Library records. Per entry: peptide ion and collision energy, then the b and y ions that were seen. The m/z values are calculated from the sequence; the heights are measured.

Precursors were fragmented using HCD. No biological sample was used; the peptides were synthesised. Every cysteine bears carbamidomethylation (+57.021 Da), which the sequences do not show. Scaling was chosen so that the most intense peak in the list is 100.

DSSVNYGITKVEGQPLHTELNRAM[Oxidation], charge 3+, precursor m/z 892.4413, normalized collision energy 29
```text
    (166.0532 34) <y1>
    (203.0663 9) <b2>
    (237.0903 17) <y2>
    (290.0983 17) <b3>
    (389.1667 14) <b4>
    (494.2375 58) <y8 2+>
    (503.2096 11) <b5>
    (507.2344 6) <y4>
    (599.3058 68) <y10 2+>
    (620.3185 13) <y5>
    (666.2729 16) <b6>
    (691.8459 14) <y12 2+>
    (749.3610 15) <y6>
    (756.3672 21) <y13 2+>
    (805.9014 31) <y14 2+>
    (850.4088 61) <y7>
    (869.9489 27) <y15 2+>
    (913.4576 29) <b17 2+>
    (920.4727 67) <y16 2+>
    (977.0148 15) <y17 2+>
    (987.4677 38) <y8>
    (1005.5255 100) <y18 2+>
    (1087.0571 37) <y19 2+>
    (1100.5518 12) <y9>
    (1144.0786 69) <y20 2+>
    (1197.6045 17) <y10>
```

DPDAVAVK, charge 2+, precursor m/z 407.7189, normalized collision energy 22
```text
    (147.1128 22) <y1>
    (213.0870 23) <b2>
    (244.1656 1) <y5 2+>
    (246.1812 10) <y2>
    (301.6790 2) <y6 2+>
    (317.2183 27) <y3>
    (328.1139 16) <b3>
    (350.2054 100) <y7 2+>
    (399.1510 7) <b4>
    (416.2867 19) <y4>
    (487.3239 23) <y5>
    (498.2195 6) <b5>
    (569.2566 10) <b6>
    (602.3508 71) <y6>
    (668.3250 5) <b7>
    (699.4036 5) <y7>
```

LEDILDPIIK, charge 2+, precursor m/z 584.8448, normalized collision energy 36
```text
    (147.1128 7) <y1>
    (243.1339 31) <b2>
    (260.1969 24) <y2>
    (358.1609 41) <b3>
    (373.2809 3) <y3>
    (470.3337 100) <y4>
    (471.2449 2) <b4>
    (585.3607 16) <y5>
    (698.4447 19) <y6>
    (796.4087 2) <b7>
    (811.5287 8) <y7>
    (926.5557 25) <y8>
    (1055.5983 7) <y9>
```

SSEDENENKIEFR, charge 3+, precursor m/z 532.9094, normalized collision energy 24
```text
    (175.0713 24) <b2>
    (175.1190 1) <y1>
    (226.1186 1) <y3 2+>
    (282.6606 1) <y4 2+>
    (304.1139 2) <b3>
    (322.1874 6) <y2>
    (346.7081 1) <y5 2+>
    (403.7296 3) <y6 2+>
    (419.1409 2) <b4>
    (451.2299 7) <y3>
    (468.2509 2) <y7 2+>
    (517.2071 1) <b9 2+>
    (525.2723 8) <y8 2+>
    (548.1835 1) <b5>
    (564.3140 6) <y4>
    (589.7936 12) <y9 2+>
    (647.3071 52) <y10 2+>
    (662.2264 1) <b6>
    (692.4090 1) <y5>
    (711.8284 100) <y11 2+>
    (755.3444 26) <y12 2+>
    (791.2690 1) <b7>
    (806.4519 1) <y6>
    (905.3119 1) <b8>
    (935.4945 1) <y7>
    (1033.4069 1) <b9>
    (1049.5375 1) <y8>
    (1293.6069 1) <y10>
```